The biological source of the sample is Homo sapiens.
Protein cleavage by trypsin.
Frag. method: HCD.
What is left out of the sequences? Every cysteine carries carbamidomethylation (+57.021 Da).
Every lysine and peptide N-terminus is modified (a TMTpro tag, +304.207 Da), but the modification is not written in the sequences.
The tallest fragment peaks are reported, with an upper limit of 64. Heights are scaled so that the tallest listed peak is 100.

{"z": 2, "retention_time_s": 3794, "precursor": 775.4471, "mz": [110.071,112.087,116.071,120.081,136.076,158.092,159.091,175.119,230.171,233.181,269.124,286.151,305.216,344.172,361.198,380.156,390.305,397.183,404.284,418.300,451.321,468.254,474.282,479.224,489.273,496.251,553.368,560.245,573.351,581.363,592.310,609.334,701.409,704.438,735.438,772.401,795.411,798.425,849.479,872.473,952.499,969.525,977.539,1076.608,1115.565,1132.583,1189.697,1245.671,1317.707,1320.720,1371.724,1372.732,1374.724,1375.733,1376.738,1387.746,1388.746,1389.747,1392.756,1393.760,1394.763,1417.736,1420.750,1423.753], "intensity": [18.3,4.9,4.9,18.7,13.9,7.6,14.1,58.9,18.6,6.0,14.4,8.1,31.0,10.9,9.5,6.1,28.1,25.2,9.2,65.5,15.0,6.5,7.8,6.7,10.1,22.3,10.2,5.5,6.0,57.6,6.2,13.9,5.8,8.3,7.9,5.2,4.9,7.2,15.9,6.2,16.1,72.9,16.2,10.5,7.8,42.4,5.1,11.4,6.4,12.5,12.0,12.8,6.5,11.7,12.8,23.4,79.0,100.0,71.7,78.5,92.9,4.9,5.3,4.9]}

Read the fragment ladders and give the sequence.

Precursor (2+) at m/z 775.4471: neutral mass 1548.880 Da.

Reading the y ions from the C-terminus, with water plus a proton (19.018) as the start:
y1 175.119: +156.101 = R
y2 361.198: +186.079 = W
y3 474.282: +113.084 = L/I
y4 573.351: +99.069 = V
y5 701.409: +128.058 = Q
y7 872.473: +171.064 = tentatively G + N, order unknown
y8 969.525: +97.052 = P
y9 1132.583: +163.058 = Y
Delta mass, final y ion to intact peptide (MH+): 417.30 = L/I with the terminal +304.21

From the N-terminus, the b series, with one proton (1.007) as its origin:
b1 418.300: +417.293 = L/I with the terminal +304.21
b2 581.363: +163.063 = Y
b4 735.438: +154.075 = tentatively G + P, order unknown
b5 849.479: +114.041 = N
b6 977.539: +128.060 = Q
b7 1076.608: +99.069 = V
b8 1189.697: +113.089 = L/I
From the final b ion to the full peptide (MH+, water subtracted): 342.18 = tentatively R + W, order unknown

The complement of y 872.473 lies 57.02 from b 735.438: G

Result: LYPGNQVLWR, 1548.874 Da (calculated). Note that the steps do not separate L from I.

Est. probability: 99%
Labelled peaks: y1 (175.119), y2 (361.198), y3 (474.282), y4 (573.351), y5 (701.409), y7 (872.473), y8 (969.525), y9 (1132.583), b1 (418.300), b2 (581.363), b4 (735.438), b5 (849.479), b6 (977.539), b7 (1076.608), b8 (1189.697), y1-NH3 (158.092), y2-NH3 (344.172), y6-NH3 (798.425), y8-NH3 (952.499), y9-NH3 (1115.565), a1 (390.305), a2 (553.368), int PGN (269.124), int PGNQ (397.183), int PGNQV (496.251), int PGNQVL (609.334), imm(R-NH3) (112.087), imm(Y) (136.076), imm(W) (159.091), whole tag (305.216)